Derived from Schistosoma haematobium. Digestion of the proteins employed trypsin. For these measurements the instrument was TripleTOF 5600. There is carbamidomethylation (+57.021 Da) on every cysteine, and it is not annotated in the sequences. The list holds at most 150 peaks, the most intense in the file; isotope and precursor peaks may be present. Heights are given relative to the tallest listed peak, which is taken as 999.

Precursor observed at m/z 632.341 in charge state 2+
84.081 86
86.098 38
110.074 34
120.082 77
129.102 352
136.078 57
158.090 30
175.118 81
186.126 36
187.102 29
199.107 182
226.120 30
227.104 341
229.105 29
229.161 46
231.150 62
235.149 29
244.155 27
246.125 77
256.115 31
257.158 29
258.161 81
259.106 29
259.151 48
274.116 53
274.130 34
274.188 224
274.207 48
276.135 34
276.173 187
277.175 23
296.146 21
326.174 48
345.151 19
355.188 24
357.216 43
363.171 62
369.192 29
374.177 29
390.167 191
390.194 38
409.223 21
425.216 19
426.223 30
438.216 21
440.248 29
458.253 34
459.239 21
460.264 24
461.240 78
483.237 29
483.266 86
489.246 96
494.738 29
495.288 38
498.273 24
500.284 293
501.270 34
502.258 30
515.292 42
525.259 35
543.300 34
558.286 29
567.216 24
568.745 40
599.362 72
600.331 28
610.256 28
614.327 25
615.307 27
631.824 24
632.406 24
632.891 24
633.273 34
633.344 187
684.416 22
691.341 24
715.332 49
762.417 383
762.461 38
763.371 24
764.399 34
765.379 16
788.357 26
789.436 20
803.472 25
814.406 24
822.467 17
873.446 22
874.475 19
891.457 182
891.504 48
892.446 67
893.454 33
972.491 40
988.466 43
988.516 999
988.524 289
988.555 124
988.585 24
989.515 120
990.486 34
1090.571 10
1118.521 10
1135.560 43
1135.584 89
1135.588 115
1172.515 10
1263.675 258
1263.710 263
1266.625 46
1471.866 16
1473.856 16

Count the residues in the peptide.
Number of residues: 10.

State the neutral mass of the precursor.
From (m/z − 1.00728) × 2 we get 1262.667 Da.

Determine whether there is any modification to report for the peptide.
No modifications to list.

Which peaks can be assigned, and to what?
175.118 (y1); 274.188 (y2); 500.284 (y4); 599.362 (y5); 762.417 (y6); 891.457 (y7); 988.516 (y8); 1135.584 (y9); 276.173 (b2); 502.258 (b4); 764.399 (b6); 990.486 (b8); 158.090 (y1-17); 257.158 (y2-17); 483.266 (y4-17); 873.446 (y7-18); 258.161 (b2-18); 972.491 (b8-18); 1263.675 (precursor); 326.174 (int VPE); 390.167 (int PEY); 715.332 (int PEYVPE); 84.081 (K-17 immonium); 120.082 (F immonium); 136.078 (Y immonium); 277.175 (b2 13C)

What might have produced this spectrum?
#1 KFPEYVPEVR 99%

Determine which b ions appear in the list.
b2, b4, b6 and b8.

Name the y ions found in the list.
y1, y2, y4, y5, y6, y7, y8 and y9.

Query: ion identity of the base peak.
m/z 988.516 is due to y8, that is, the last 8 residues (PEYVPEVR), charge 1+.